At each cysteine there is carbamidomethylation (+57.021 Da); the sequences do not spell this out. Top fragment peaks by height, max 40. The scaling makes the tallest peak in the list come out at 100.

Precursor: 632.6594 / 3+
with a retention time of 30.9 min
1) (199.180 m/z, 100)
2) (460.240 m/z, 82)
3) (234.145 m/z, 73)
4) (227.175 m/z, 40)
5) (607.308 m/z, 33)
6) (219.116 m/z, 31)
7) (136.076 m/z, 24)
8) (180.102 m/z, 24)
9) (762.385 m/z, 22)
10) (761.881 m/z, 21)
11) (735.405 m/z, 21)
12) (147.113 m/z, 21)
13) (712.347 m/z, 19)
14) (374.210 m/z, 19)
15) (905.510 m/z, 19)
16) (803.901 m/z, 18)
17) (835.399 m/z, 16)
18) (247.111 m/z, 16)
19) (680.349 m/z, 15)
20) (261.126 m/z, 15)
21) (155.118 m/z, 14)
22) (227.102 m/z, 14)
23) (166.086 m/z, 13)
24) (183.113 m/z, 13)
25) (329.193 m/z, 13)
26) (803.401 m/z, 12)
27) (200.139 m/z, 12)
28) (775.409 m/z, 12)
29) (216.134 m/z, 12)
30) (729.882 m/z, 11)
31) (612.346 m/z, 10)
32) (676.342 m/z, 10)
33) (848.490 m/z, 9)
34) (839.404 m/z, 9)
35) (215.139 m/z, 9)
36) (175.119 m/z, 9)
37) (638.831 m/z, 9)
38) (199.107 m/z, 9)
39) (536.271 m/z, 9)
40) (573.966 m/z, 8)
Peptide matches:
* LLM[Oxidation]VM[Oxidation]ENQGIKFPESK, probability 0.99
PTMs: oxidation on M3 and oxidation on M5; Molecular formula: C83H138N20O26S2; Calculated mass: 1894.9533 Da; Precursor error: +1.6 ppm; Intensity explained: 78%; Backbone bonds with an ion: 11 of 15; Protein: Histidine--tRNA ligase (hisS, A3DF35); Species: Acetivibrio thermocellus; Residues whose order the peaks leave open: E6-Q8, P13-E14
Assignments: y1 147.113, internal PE-CO 199.107, a2 199.180, y2-H2O 216.134, internal M[Oxidation]V-CO 219.116, internal PE 227.102, b2 227.175, y2 234.145, internal M[Oxidation]V 247.111, internal LM[Oxidation] 261.126, b3 374.210, y4 460.240, y5 607.308, y11++ 638.831, y12-CH4SO++ 680.349, y12++ 712.347, y13-CH4SO++ 729.882, y6 735.405, y13++ 761.881, y13++ isotope 762.385, y14-CH4SO++ 803.401, y14-CH4SO++ isotope 803.901, y14++ 835.399, y7 848.490, y8 905.510

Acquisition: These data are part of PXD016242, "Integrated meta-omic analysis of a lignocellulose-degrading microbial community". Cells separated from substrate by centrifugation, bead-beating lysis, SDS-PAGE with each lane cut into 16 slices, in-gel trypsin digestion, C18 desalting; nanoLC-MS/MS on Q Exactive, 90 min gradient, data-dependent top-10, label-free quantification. Peptides were generated by digestion with trypsin. Instrument: Q Exactive (fragmentation by HCD).